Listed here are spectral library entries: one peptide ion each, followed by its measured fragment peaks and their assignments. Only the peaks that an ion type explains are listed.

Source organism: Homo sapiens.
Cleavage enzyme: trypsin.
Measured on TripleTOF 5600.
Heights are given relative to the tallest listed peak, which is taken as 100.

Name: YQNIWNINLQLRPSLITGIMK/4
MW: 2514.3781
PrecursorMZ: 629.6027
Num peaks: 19
86.095 100 imm(L/I)
136.075 34 imm(Y)
147.113 25 y1
159.092 27 imm(W)
228.137 25 int NI
278.156 40 y2
406.172 53 b3
491.263 43 a4
519.259 61 b4
549.315 40 y5
678.908 65 y12++
705.334 37 b5
783.954 24 y14-NH3++
792.461 87 y14++
802.357 40 b6-NH3
819.367 43 b6
849.018 55 y15++
897.513 28 y16-NH3++
959.557 46 y9
Confidence: 0.99

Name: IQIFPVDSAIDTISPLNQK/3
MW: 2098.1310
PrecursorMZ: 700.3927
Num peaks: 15
86.096 50 imm(L/I)
120.083 30 imm(F)
242.154 57 b2
355.237 25 b3
389.222 27 y3
502.314 28 b4
599.364 86 b5
600.345 14 y11++
686.390 100 y6
799.463 19 y7
900.516 14 y8
971.531 23 b9
997.551 20 y9-H2O
1015.546 37 y9
1199.668 16 y11
Confidence: 0.99